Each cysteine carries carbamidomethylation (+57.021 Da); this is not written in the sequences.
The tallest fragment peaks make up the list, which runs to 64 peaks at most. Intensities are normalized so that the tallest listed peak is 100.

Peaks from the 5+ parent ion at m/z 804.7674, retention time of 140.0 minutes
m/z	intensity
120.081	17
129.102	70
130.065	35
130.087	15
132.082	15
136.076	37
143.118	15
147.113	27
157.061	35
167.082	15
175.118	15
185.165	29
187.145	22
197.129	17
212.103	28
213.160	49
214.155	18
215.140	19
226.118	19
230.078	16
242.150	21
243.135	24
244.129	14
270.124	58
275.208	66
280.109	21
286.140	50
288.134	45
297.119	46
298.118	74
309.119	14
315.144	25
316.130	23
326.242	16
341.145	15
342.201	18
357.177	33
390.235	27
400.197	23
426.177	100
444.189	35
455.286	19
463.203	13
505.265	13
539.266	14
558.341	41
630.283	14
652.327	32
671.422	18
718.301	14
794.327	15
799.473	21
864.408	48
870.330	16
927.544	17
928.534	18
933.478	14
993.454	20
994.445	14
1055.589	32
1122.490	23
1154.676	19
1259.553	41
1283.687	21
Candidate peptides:
1. EWQLSDNAAYVHYCPNETIDGIAIHEEPDFDDKK (90%)
Formula: C177H255N45O61S | Calculated monoisotopic mass: 4018.7956 Da | Explained intensity: 52% | Protein match: Phosphoserine aminotransferase (serC, B4ET24) | Location: 136-169 | Observed mass: 4018.801 Da | Residues whose order the peaks leave open: E1-W2, L4-I24, P28-D29
Peak identities:
b3-H2O+	426.177
b2-H2O+	298.118
y1-H2O+	129.102
y2+	275.208
internal IDG	286.140
y7+	864.408
a2+	288.134
y10+	1259.553
Imm-Y	136.076
b3+	444.189
internal DGIA	357.177
y5+	652.327
y1+	147.113
y3+	390.235
internal YVH	400.197
b2+	316.130
y9+	1122.490
internal GIA	242.150
y8+	993.454
Imm-F	120.081
y1-NH3+	130.087
internal PNE	341.145
y10++	630.283
internal PDFDDK	718.301
b4-H2O+	539.266
y4-H2O++	244.129
y4+	505.265
Probable co-eluting peptide: LVLEVQQQLGGGIVR, charge 2, m/z 804.97; its peaks: y1+ 175.118, b2+ 213.160, b3+ 326.242, b4+ 455.286, y7+ 671.422, y9+ 927.544

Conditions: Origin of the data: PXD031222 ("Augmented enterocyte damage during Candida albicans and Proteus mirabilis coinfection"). Organisms in this study: Candida albicans and Proteus mirabilis HI4320. Proteins were cut into peptides with trypsin. The peptides were measured on Q Exactive HF.